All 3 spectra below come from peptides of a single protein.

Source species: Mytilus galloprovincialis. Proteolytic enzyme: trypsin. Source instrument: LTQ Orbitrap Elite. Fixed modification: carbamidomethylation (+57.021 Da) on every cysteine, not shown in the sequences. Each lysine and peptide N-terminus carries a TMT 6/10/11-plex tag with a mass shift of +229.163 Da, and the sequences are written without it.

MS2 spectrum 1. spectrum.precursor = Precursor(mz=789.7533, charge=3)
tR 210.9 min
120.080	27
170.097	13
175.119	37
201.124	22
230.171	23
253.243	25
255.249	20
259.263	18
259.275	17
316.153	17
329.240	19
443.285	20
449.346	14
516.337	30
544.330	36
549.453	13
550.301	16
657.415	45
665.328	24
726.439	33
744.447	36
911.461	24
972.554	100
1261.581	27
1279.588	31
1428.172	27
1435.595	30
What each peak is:
  175.12 y1 +R
  550.30 y4 +LFN[+0.9840]
  665.33 y5 +D
  911.46 y7 +FV
  329.24 b1 +V
  443.29 b2 +N
  544.33 b3 +T
  657.42 b4 +L
  744.45 b5 +S
  972.55 b7 +ID
  1279.59 y10-NH3
  726.44 b5-H2O
  516.34 a3
  201.12 internal LS
  316.15 internal SID
  120.08 imm(F)
  230.17 cleaved tag
Candidate: VNTLSIDVQQEFVDLFN[+0.9840]R, probability 98%

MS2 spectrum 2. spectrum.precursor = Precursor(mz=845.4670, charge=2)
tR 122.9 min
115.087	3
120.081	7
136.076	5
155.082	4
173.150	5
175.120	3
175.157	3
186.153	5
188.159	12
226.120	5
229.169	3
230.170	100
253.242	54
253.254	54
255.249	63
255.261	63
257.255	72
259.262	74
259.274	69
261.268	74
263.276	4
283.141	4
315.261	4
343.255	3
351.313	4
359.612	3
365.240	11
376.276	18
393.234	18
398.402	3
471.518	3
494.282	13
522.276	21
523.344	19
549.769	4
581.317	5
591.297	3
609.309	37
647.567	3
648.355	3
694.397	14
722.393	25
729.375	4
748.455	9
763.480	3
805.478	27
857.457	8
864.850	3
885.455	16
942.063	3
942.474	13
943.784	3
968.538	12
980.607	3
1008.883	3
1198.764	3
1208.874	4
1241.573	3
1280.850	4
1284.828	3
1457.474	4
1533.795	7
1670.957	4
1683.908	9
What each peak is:
  376.28 y1 +K
  523.34 y2 +F
  748.46 y4 +PQ
  805.48 y5 +G
  968.54 y6 +Y
  393.23 b1 +Y
  522.28 b2 +E
  609.31 b3 +S
  722.39 b4 +L
  885.46 b5 +Y
  942.47 b6 +G
  591.30 b3-H2O
  365.24 a1
  494.28 a2
  581.32 a3
  694.40 a4
  857.46 a5
  283.14 internal GPQ
  120.08 imm(F)
  136.08 imm(Y)
  230.17 cleaved tag
Candidate: YESLYGPQFK, probability 99%

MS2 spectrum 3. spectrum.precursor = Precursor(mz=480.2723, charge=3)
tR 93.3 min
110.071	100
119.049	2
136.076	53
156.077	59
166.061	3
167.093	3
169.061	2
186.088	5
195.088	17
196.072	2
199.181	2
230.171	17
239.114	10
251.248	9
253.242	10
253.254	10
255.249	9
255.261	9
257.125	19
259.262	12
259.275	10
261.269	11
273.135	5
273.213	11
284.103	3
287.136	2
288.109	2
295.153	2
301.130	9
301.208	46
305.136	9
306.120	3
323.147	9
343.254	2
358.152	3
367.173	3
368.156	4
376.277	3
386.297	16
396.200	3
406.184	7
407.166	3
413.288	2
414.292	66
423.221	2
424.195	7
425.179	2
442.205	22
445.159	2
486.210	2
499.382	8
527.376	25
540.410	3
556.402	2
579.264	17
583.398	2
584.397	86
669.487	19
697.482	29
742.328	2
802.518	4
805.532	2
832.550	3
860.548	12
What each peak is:
  156.08 y1 +H
  257.13 y2 +T
  442.21 y4 +GQ
  579.26 y5 +H
  742.33 y6 +Y
  301.21 b1 +A
  414.29 b2 +L
  527.38 b3 +I
  584.40 b4 +G
  697.48 b5 +L
  860.55 b6 +Y
  239.11 y2-H2O
  367.17 y3-H2O
  368.16 y3-NH3
  424.20 y4-H2O
  425.18 y4-NH3
  273.21 a1
  386.30 a2
  499.38 a3
  556.40 a4
  669.49 a5
  832.55 a6
  167.09 internal HG-CO
  186.09 internal GQ
  195.09 internal HG
  273.14 internal YH-CO
  287.14 internal GQT
  301.13 internal YH
  323.15 internal HGQ
  358.15 internal YHG
  486.21 internal YHGQ
  110.07 imm(H)
  136.08 imm(Y)
  230.17 cleaved tag
Candidate: ALIGLYHGQTH, probability 99%

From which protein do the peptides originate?
Trifunctional enzyme subunit alpha, mitochondrial (MGAL_10B033388, A0A8B6CMG1).

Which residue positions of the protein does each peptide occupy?
VNTLSIDVQQEFVDLFNR (60-77), ALIGLYHGQTH (339-349), YESLYGPQFK (736-745).

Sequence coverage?
5%, that is 39 of 764 residues.